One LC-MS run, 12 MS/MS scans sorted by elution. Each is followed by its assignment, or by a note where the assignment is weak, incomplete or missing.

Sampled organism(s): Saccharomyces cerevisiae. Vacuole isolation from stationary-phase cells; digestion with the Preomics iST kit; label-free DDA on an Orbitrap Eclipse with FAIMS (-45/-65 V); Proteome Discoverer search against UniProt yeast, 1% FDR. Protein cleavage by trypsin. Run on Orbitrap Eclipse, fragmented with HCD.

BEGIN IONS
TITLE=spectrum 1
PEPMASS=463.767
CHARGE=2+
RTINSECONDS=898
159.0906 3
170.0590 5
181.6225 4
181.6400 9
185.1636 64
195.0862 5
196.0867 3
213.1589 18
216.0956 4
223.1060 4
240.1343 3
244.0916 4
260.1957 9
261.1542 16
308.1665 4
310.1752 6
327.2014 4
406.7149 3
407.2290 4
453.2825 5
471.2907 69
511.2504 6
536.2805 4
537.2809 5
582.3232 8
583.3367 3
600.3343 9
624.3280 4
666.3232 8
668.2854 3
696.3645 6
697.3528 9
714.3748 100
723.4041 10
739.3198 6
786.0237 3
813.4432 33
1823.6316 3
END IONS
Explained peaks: 261.15 y3; 471.29 y5; 600.33 y6; 714.37 y7; 813.44 y8; 407.23 y8²⁺; 213.16 b2; 327.20 b3; 723.40 b7; 582.32 y6-H2O; 696.36 y7-H2O; 697.35 y7-NH3; 310.18 b3-NH3; 185.16 a2; 216.10 int(NE-CO); 244.09 int(NE)
Matches:
1. IVNEPLGGK: 99%
PTMs: none; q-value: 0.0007; Precursor neutral mass: 925.519 Da; Specificity: one end was not made by the enzyme

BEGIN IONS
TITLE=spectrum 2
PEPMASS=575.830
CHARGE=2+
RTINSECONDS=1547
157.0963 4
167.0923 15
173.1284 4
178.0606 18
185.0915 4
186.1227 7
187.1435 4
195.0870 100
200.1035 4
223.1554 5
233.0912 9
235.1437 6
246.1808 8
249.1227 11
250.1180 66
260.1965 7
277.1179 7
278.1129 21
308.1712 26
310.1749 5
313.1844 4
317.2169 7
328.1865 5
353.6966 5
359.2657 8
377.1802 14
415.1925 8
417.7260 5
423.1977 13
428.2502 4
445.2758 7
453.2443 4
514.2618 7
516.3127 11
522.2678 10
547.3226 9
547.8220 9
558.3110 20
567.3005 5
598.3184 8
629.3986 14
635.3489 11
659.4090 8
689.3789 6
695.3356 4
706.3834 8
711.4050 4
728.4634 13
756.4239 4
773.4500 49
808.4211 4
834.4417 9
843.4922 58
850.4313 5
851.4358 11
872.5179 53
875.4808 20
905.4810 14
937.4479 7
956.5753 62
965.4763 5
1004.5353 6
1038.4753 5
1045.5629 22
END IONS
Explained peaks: 246.18 y2; 317.22 y3; 445.28 y4; 516.31 y5; 629.40 y6; 728.46 y7; 843.49 y8; 956.58 y9; 547.32 y10²⁺; 195.09 b2; 308.17 b3; 423.20 b4; 522.27 b5; 635.35 b6; 706.38 b7; 353.70 b7²⁺; 834.44 b8; 417.73 b8²⁺; 905.48 b9; 453.24 b9²⁺; 428.25 y4-NH3; 167.09 a2; 200.10 int(AQ); 313.18 int(LAQ); 328.19 int(IDV); 547.82 y10²⁺ 13C
Matches:
1. GHIDVLAQAVK: 99%
PTMs: none; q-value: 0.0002; Precursor neutral mass: 1149.645 Da; Specificity: one end was not made by the enzyme

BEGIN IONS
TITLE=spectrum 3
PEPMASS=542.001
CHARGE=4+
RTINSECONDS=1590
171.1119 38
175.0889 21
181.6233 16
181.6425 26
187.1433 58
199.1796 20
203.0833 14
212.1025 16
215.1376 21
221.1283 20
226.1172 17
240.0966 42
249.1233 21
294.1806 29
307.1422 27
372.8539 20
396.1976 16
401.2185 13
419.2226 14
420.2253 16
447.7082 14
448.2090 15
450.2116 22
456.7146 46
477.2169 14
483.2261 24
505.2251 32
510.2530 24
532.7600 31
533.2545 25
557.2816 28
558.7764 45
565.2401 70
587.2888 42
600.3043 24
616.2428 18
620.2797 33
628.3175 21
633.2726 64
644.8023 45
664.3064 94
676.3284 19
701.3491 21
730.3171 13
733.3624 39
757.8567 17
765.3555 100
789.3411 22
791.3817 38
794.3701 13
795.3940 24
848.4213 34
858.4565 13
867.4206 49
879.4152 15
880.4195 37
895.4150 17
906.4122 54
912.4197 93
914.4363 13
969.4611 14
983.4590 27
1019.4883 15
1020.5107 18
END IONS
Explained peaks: 307.14 y2; 420.23 y3; 557.28 y4; 628.32 y5; 791.38 y6; 396.20 y6²⁺; 906.41 y7; 1019.49 y8; 510.25 y8²⁺; 558.78 y9²⁺; 372.85 y9³⁺; 587.29 y10²⁺; 644.80 y11²⁺; 240.10 b2-H2O; 633.27 b5-H2O; 730.32 b6-H2O
Matches:
1. EQQHQPQN(+0.98)GPLDYAHIC(+57.02)K at M+1: 90%
PTMs: deamidation on N8 and carbamidomethylation on C17; Precursor neutral mass: 2163.975 Da (M+1 peak)

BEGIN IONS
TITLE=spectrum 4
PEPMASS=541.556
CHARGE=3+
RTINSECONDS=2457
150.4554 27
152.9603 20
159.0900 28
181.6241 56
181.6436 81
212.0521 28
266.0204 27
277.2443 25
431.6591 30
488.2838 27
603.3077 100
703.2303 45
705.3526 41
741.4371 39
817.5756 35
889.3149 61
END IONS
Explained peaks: 488.28 y5; 603.31 y6; 703.23 b6; 889.31 b7; 159.09 W immonium
Matches:
1. DDGHYDWMDLNGGK: 90%
PTMs: none; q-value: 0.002; Precursor neutral mass: 1621.646 Da

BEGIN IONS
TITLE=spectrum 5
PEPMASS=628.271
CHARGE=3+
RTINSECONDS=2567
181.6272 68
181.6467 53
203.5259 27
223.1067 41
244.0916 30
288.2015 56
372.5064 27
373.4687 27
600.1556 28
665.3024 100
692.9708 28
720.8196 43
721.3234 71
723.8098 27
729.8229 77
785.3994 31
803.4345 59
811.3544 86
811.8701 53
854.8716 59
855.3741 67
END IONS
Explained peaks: 288.20 y2; 803.43 y6; 665.30 y10²⁺; 729.82 y11²⁺; 811.35 y12²⁺; 854.87 y13²⁺; 720.82 y11-H2O²⁺; 244.09 b3-H2O; 721.32 y11-H2O²⁺ 13C; 855.37 y13²⁺ 13C
Matches:
1. SSSYEN(+0.98)C(+57.02)NHWLSELR: 50%
2. SSSYENC(+57.02)N(+0.98)HWLSELR: 40%
Precursor neutral mass: 1881.791 Da

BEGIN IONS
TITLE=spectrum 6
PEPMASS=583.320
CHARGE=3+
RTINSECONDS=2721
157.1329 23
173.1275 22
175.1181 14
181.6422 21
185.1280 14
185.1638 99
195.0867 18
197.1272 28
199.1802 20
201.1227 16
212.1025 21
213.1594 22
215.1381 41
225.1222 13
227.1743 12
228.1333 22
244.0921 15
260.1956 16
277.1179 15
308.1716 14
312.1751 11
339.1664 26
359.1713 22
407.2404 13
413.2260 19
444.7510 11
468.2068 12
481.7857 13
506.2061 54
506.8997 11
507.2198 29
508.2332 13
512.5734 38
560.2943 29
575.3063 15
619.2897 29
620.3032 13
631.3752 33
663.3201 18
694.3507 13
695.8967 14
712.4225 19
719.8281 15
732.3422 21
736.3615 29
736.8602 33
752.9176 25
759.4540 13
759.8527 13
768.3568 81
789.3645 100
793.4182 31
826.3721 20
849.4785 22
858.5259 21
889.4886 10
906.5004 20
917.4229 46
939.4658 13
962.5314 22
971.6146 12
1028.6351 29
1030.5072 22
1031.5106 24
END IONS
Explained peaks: 260.20 y2; 712.42 y6; 849.48 y7; 481.79 y8²⁺; 631.38 y11²⁺; 695.90 y12²⁺; 752.92 y13²⁺; 225.12 b2-H2O; 339.17 b3-H2O; 468.21 b4-H2O; 215.14 a2
Matches:
1. ELNEVSLLHMHALLK at M+1: 90%
PTMs: none; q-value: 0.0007; Precursor neutral mass: 1746.938 Da (M+1 peak)

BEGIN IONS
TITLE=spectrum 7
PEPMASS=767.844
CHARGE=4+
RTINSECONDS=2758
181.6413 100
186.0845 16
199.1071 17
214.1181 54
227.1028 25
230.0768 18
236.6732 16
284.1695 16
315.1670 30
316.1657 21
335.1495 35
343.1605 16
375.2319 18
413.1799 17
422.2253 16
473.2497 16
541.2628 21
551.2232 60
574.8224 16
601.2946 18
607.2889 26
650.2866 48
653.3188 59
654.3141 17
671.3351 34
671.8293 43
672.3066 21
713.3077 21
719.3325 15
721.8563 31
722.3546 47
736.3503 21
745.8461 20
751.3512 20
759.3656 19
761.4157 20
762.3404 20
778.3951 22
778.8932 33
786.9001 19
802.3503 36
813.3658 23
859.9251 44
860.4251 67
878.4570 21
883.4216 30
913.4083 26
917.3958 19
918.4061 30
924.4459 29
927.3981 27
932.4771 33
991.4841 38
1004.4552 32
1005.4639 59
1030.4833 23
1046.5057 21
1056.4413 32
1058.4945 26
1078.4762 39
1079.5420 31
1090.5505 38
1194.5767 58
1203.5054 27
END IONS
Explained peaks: 284.17 y2; 601.29 y5; 991.48 y8; 1090.55 y9; 671.34 y11²⁺; 721.86 y12²⁺; 778.40 y13²⁺; 859.93 y14²⁺; 924.45 y15²⁺; 1004.46 y16²⁺; 918.41 y22³⁺; 214.12 b2; 315.17 b3; 541.26 b5; 913.41 b8; 860.43 y7-NH3; 413.18 int(PEW); 722.35 y12²⁺ 13C; 778.89 y13²⁺ 13C
Matches:
1. VNTPEWDAM(+15.99)C(+57.02)EYLTNHVNYLESTHK at M+1: 99%
PTMs: oxidation on M9 and carbamidomethylation on C10; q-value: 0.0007; Precursor neutral mass: 3067.347 Da (M+1 peak)

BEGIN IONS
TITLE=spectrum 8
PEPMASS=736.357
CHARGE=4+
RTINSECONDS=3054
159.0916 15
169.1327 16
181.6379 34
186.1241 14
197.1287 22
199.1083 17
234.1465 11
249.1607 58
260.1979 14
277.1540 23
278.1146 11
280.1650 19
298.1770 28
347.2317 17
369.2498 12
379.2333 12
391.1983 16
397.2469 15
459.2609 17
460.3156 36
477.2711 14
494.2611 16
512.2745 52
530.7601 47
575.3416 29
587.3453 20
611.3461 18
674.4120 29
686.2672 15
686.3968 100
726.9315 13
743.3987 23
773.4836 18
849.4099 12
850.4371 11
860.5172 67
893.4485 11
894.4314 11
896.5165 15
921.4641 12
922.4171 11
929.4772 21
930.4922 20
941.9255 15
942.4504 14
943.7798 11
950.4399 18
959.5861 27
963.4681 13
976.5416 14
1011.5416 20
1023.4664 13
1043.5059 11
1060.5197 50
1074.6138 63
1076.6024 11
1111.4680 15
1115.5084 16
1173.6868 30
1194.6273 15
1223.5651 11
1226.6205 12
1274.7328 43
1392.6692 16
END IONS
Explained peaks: 234.15 y2; 849.41 y7; 963.47 y8; 1060.52 y9; 530.76 y9²⁺; 1023.47 y18²⁺; 277.15 b2; 391.20 b3; 896.52 b8; 477.27 b9²⁺; 1043.51 y9-NH3; 249.16 a2; 159.09 W immonium
Matches:
1. LYNVGIVHGWIIDGDNDPNSYEHVSK at M+1: 90%
PTMs: none; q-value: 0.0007; Precursor neutral mass: 2941.399 Da (M+1 peak)

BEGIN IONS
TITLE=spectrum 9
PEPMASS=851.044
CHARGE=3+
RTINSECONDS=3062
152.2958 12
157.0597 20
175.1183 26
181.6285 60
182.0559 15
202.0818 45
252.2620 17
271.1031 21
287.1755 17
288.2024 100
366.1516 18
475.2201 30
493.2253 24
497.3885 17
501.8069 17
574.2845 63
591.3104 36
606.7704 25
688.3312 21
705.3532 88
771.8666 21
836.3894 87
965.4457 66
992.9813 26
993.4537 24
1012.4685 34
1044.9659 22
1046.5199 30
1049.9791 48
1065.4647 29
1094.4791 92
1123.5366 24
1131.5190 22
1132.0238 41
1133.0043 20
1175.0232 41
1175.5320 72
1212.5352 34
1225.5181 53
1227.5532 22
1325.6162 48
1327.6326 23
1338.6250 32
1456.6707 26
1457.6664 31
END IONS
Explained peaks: 175.12 y1; 288.20 y2; 591.31 y5; 705.35 y6; 836.39 y7; 965.45 y8; 1094.48 y9; 1225.52 y10; 1338.63 y11; 1049.98 y17²⁺; 1131.52 y18²⁺; 1175.02 y19²⁺; 202.08 b2; 1065.46 b9; 1212.54 b10; 606.77 b10²⁺; 1325.62 b11; 1456.67 b12; 574.28 y5-NH3; 688.33 y6-NH3; 271.10 b3-H2O; 1132.02 y18²⁺ 13C; 1175.53 y19²⁺ 13C; 1457.67 b12 13C
Matches:
1. SNSYDVNREFLMEEMNSTDLR at M+1: 99%
PTMs: none; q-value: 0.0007; Precursor neutral mass: 2550.110 Da (M+1 peak)

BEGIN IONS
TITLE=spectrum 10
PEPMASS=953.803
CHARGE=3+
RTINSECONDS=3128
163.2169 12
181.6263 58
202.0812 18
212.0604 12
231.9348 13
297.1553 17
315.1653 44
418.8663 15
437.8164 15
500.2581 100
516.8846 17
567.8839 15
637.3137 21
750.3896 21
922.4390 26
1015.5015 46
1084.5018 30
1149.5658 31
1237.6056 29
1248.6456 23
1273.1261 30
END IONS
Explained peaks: 500.26 y4; 637.31 y5; 750.39 y6; 922.44 y8; 1149.57 y10; 1248.65 y11; 1015.50 y18²⁺; 202.08 b2; 315.17 b3; 297.16 b3-H2O
Matches:
1. NSIASGADLPIENDNVVNLGDLHPNNR at M+1: 90%
PTMs: none; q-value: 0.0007; Precursor neutral mass: 2858.387 Da (M+1 peak)

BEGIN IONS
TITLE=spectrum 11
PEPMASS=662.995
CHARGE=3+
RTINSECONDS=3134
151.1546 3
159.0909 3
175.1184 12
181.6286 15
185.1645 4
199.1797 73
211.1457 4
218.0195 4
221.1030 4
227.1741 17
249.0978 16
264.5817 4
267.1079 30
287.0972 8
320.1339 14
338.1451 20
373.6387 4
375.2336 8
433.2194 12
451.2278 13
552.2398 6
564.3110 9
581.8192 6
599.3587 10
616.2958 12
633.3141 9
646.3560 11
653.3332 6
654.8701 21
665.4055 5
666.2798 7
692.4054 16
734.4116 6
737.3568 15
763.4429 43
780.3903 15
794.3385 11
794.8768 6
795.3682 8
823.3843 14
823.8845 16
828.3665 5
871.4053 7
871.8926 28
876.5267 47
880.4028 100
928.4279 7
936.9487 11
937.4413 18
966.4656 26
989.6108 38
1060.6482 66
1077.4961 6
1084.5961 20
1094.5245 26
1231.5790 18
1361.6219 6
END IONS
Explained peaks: 175.12 y1; 375.23 y3; 633.31 y5; 780.39 y6; 966.47 y7; 1094.52 y8; 1231.58 y9; 616.30 y9²⁺; 737.36 y11²⁺; 794.88 y12²⁺; 823.38 y13²⁺; 880.40 y14²⁺; 936.95 y15²⁺; 227.17 b2; 1077.50 y8-NH3; 871.41 y14-H2O²⁺; 871.89 y14-NH3²⁺; 928.43 y15-NH3²⁺; 199.18 a2; 249.10 int(EH-H2O); 267.11 int(EH); 287.10 int(NGD); 159.09 W immonium; 823.88 y13²⁺ 13C
Matches:
1. LINGDLEHQWFEESLR at M+1: 99%
PTMs: none; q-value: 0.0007; Precursor neutral mass: 1985.963 Da (M+1 peak)

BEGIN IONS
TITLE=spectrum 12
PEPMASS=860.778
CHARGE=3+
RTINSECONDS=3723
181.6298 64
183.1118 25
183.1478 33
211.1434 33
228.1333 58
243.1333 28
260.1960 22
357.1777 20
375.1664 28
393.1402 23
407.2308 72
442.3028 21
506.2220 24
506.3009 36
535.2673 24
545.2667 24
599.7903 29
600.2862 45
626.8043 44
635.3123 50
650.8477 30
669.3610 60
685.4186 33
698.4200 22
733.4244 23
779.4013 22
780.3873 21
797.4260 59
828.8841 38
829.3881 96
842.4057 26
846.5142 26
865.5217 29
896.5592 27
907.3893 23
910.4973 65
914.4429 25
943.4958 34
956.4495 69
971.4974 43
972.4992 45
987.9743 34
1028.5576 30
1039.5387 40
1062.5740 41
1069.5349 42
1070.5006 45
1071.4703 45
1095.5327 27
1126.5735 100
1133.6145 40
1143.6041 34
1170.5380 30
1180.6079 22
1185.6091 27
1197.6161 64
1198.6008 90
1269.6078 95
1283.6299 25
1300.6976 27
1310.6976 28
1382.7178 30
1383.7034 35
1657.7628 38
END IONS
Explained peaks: 260.20 y2; 407.23 y3; 506.30 y4; 669.36 y5; 797.43 y6; 910.50 y7; 1039.54 y8; 1126.57 y9; 1197.62 y10; 1310.70 y11; 600.29 b5; 842.41 b7; 956.45 b8; 1069.53 b9; 535.27 b9²⁺; 599.79 b10²⁺; 1269.61 b11; 635.31 b11²⁺; 1382.72 b12; 442.30 y4-CH4SO; 733.42 y6-CH4SO; 780.39 y6-NH3; 1062.57 y9-CH4SO; 1133.61 y10-CH4SO; 1180.61 y10-NH3; 626.80 b11-NH3²⁺; 228.13 int(NL); 243.13 int(EI); 357.18 int(NEI)
Matches:
1. KPMNEIENLEALASEIQYVM(+15.99)LK at M+1: 90%
PTMs: oxidation on M20; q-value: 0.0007; Precursor neutral mass: 2579.312 Da (M+1 peak)